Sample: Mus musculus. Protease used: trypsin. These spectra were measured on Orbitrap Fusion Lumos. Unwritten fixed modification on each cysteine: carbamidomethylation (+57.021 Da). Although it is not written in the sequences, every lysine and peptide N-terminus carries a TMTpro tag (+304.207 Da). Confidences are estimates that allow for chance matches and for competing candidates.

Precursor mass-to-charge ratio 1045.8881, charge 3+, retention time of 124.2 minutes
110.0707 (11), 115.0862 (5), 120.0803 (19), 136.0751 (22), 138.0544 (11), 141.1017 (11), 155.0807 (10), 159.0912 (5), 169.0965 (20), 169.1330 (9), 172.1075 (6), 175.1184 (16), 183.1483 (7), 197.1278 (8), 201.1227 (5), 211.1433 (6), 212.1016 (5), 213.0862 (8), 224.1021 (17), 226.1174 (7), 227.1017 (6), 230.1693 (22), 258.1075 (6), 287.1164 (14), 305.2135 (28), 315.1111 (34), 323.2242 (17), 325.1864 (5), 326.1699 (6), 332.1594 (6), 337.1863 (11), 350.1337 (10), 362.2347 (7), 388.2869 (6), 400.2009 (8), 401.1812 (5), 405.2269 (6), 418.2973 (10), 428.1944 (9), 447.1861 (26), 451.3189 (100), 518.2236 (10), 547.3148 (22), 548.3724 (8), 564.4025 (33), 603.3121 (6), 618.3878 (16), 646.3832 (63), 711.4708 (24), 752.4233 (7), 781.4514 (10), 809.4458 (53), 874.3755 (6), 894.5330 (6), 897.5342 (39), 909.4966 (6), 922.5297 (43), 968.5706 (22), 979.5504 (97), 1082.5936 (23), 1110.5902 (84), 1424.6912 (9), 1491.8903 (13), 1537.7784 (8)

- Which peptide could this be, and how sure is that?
  GQGVYLGMPGCLPAYDALAGEFIK (very strong, 99%)

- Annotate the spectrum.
  120.0803 F immonium, 136.0751 Y immonium, 141.1017 internal PA-CO, 155.0807 internal PG, 169.0965 internal PA, 183.1483 internal LP-CO, 211.1433 internal LP, 258.1075 internal AGE, 305.2135 tag ion, 315.1111 internal PGC, 332.1594 internal PAY, 350.1337 internal AYD, 362.2347 b1, 428.1944 internal PGCL, 447.1861 internal PAYD, 451.3189 y1, 518.2236 internal PAYDA, 547.3148 b3, 564.4025 y2, 618.3878 a4, 646.3832 b4, 711.4708 y3, 781.4514 a5, 809.4458 b5, 894.5330 a6, 897.5342 y5, 922.5297 b6, 968.5706 y6, 979.5504 b7, 1082.5936 a8, 1110.5902 b8, 1424.6912 b11, 1537.7784 b12

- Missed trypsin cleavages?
  No missed cleavages.

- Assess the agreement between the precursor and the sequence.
  Theory gives m/z 1045.8883; the error is then -0.2 ppm.

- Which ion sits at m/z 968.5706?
  You are looking at y6 at m/z 968.5706, which corresponds to the last 6 residues (AGEFIK), charge 1+.

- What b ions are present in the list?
  b1, b3, b4, b5, b6, b7, b8, b11 and b12.